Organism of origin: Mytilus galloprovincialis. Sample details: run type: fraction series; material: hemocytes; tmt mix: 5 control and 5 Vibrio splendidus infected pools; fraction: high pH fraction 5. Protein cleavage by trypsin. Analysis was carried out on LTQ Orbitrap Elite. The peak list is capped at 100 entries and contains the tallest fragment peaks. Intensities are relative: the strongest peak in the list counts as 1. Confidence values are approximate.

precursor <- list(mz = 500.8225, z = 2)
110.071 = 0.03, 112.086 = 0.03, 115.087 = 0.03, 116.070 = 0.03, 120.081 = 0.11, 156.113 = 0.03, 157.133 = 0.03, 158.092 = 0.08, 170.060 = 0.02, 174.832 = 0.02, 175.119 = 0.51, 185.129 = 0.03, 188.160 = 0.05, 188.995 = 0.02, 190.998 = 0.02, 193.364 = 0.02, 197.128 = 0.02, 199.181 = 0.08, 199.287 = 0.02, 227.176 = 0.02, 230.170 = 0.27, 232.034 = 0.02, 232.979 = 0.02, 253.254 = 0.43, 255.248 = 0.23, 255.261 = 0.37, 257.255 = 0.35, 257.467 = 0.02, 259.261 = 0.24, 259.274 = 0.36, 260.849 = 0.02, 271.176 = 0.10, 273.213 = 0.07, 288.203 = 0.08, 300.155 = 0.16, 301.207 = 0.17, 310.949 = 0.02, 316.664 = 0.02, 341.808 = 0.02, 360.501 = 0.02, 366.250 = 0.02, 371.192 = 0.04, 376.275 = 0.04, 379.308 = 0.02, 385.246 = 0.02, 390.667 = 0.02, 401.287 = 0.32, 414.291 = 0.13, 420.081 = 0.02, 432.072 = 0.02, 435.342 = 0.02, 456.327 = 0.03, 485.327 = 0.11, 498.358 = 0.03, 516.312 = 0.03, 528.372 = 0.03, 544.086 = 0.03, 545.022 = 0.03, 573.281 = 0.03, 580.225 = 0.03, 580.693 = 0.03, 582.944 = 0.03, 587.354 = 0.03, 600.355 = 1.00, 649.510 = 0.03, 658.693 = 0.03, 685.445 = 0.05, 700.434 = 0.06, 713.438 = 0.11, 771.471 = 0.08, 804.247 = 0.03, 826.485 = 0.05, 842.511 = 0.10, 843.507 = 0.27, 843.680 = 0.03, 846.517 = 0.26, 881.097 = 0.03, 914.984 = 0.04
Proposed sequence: (tmt)-AIADIIR
Probability correct: 0.99
Molecular formula: C42[13C]4H82N11[15N]O12 | Monoisotopic mass: 999.6280 Da | Precursor error: +2.5 ppm | Share of listed intensity explained: 44% | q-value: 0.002 | Stretches of unproven order: none
Explained peaks:
600.355 b4+
175.119 y1+
401.287 y3+
230.170 cleaved tag
301.207 b1+
300.155 internal IAD
414.291 b2+
485.327 b3+
713.438 b5+
271.176 y2-NH3+
288.203 y2+
158.092 y1-NH3+
273.213 a1+
700.434 y6+
685.445 a5+
516.312 y4+
112.086 imm R-NH3
587.354 y5+